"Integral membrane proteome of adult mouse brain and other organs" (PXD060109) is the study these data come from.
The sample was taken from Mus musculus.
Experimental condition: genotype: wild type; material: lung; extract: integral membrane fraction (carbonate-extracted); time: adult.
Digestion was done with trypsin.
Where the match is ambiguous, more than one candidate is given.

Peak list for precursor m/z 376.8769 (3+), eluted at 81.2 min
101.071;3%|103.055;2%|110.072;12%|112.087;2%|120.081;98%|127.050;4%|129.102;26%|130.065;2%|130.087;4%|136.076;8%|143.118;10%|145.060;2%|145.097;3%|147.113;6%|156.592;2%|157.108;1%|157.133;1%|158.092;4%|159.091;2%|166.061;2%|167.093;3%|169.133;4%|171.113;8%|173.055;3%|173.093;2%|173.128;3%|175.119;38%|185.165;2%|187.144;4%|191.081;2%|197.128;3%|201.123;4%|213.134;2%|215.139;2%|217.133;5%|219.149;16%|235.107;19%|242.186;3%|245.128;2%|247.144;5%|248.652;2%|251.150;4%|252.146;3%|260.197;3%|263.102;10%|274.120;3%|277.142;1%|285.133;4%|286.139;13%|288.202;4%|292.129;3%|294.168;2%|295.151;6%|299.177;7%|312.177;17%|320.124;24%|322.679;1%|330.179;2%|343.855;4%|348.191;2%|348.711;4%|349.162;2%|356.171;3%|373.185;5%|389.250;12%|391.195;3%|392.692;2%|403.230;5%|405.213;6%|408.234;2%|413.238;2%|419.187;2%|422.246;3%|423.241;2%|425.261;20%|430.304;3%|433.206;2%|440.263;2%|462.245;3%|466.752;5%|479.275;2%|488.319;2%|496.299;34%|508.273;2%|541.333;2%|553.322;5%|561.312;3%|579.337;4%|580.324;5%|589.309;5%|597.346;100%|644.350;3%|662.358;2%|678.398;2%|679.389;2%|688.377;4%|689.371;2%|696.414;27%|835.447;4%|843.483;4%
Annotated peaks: 175.119 y1 +R | 312.177 y2 +H | 156.592 y2^2 | 425.261 y3 +L | 213.134 y3^2 | 496.299 y4 +A | 248.652 y4^2 | 597.346 y5 +T | 299.177 y5^2 | 696.414 y6 +V | 348.711 y6^2 | 843.483 y7 +F | 422.246 y7^2 | 508.273 y9^2 +GD | 171.113 b2 +LG | 286.139 b3 +D | 433.206 b4 +F | 157.108 y1-18 | 158.092 y1-17 | 294.168 y2-18 | 295.151 y2-17 | 408.234 y3-17 | 479.275 y4-17 | 579.337 y5-18 | 580.324 y5-17 | 678.398 y6-18 | 679.389 y6-17 | 413.238 y7-18^2 | 143.118 a2 | 405.213 a4 | 145.060 internal GD-28 | 145.097 internal TA-28 | 173.055 internal GD | 173.093 internal TA | 173.128 internal VT-28 | 201.123 internal VT | 219.149 internal FV-28 | 235.107 internal DF-28 | 247.144 internal FV | 251.150 internal LH | 263.102 internal DF | 320.124 internal GDF | 330.179 internal FVT-18 | 348.191 internal FVT | 110.072 H immonium | 112.087 R-17 immonium | 120.081 F immonium
Top candidate: LGDFVTALHR
Reliability: 99%
Chemical formula: C51H81N15O14
Error: +0.1 ppm
Explained intensity: 73%
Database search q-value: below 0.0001
Neutral mass: 1127.609 Da
Order not fixed by the main ion series: none